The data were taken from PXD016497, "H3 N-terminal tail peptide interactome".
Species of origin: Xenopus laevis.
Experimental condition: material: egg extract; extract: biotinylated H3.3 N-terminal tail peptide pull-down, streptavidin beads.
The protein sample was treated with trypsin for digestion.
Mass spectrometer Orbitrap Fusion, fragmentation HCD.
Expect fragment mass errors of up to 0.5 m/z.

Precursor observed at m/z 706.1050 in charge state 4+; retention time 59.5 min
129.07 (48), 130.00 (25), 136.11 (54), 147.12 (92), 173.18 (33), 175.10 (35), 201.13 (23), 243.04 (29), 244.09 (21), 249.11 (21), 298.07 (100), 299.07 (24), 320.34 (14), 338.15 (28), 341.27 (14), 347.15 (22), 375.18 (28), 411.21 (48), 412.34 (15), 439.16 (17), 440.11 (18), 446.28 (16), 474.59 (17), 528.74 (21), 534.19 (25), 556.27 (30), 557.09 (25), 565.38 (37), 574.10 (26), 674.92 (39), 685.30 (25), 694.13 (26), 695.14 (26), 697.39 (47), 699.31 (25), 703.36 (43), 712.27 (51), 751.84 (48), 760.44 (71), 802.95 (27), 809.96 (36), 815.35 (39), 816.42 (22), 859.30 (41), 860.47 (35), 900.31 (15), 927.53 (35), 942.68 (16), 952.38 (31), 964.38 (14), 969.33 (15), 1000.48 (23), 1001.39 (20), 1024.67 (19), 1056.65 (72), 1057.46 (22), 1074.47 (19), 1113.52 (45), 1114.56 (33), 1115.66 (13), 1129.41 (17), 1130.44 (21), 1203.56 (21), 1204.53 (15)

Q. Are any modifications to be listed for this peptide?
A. No reportable modification.

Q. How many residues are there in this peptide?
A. It has 25 residues.

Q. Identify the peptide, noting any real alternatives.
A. TNRLAELEEFVNGPNNAHIQQVGDR
P(correct): 99%

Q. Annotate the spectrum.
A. 1056.65 = b9 | 760.44 = y14^2+ | 703.36 = y13^2+ | 815.35 = y7 | 674.92 = y12^2+ | 809.96 = y15^2+ | 175.10 = y1 | 927.53 = b8 | 952.38 = y8 | 556.27 = b5 | 243.04 = b4^2+ | 574.10 = y5 | 685.30 = b6 | 1057.46 = b9 isotope | 816.42 = y7 isotope | 347.15 = y3 | 528.74 = b9^2+ | 1203.56 = b10 | 446.28 = y4 | 1204.53 = b10 isotope | 900.31 = b16^2+